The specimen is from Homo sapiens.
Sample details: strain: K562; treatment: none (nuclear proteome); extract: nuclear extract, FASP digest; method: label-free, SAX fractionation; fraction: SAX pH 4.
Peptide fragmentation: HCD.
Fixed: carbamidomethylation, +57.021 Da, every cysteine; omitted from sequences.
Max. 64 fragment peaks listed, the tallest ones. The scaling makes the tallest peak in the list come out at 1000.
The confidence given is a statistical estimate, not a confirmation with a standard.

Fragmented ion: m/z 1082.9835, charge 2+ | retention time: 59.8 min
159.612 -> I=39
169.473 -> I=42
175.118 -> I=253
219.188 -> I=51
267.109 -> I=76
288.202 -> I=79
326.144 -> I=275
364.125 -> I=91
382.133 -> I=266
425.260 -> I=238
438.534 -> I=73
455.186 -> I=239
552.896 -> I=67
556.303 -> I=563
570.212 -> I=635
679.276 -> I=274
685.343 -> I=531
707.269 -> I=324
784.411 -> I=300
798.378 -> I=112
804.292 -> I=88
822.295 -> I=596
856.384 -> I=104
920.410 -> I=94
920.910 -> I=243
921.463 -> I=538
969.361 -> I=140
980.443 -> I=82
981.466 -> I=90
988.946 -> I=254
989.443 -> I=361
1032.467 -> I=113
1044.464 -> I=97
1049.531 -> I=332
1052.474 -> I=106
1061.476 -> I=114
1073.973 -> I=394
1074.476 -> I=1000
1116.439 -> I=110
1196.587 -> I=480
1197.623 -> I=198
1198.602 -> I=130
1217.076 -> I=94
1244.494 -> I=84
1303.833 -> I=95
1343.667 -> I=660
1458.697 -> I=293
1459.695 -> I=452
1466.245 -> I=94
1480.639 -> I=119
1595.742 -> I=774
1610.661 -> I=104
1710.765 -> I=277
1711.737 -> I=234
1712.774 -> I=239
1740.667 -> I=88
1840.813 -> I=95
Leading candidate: TSHEDHDFFQHVEMHLR
Confidence in the match: 99%
Other contenders: none found
PTMs: none
Molecular formula: C94H133N29O29S
Monoisotopic mass: 2163.9545 Da
Error: -0.9 ppm
Peak labels:
mz,ion
175.12,y1
288.20,y2
425.26,y3
556.30,y4
685.34,y5
784.41,y6
921.46,y7
1049.53,y8
1196.59,y9
1343.67,y10
1458.70,y11
1595.74,y12
798.38,y12++
1710.77,y13
920.41,y14++
988.95,y15++
1032.47,y16++
326.14,b3
455.19,b4
570.21,b5
707.27,b6
822.30,b7
969.36,b8
1116.44,b9
1244.49,b10
1480.64,b12
980.44,y15-NH3++
804.29,b7-H2O
679.28,a6
1073.97,p-H2O++
1074.48,p-NH3++
267.11,internal HE
364.13,internal HED-H2O
382.13,internal HED
989.44,y15++ isotope
1459.70,y11 isotope